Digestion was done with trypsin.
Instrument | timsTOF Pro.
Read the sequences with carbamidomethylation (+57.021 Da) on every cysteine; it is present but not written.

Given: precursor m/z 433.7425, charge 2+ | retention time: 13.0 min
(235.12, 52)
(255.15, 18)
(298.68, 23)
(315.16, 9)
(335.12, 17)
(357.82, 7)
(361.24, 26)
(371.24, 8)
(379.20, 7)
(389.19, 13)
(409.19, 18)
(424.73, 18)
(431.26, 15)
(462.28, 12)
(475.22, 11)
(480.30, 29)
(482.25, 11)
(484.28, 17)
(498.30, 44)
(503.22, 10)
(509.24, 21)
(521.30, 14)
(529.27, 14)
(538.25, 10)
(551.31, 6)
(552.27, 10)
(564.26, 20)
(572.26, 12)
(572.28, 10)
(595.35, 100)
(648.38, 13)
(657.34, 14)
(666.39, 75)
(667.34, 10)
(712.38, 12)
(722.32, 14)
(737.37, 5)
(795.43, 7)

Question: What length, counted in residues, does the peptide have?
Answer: Number of residues: 8.

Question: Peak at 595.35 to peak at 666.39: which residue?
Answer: Measured gap 71.04 versus residue mass 71.04: a match to alanine (A).

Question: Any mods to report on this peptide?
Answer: No reportable modification.

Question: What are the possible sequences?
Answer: AEAPHTLK
ID confidence: secure
Runners-up: none in contention

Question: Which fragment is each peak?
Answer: y3 361.24, y4 498.30, y5 595.35, y6 666.39, y7 795.43, y4-H2O 480.30, y6-H2O 648.38, precursor-H2O^2 424.73, int. PH 235.12

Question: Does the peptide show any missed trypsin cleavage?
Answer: Missed cleavages: none.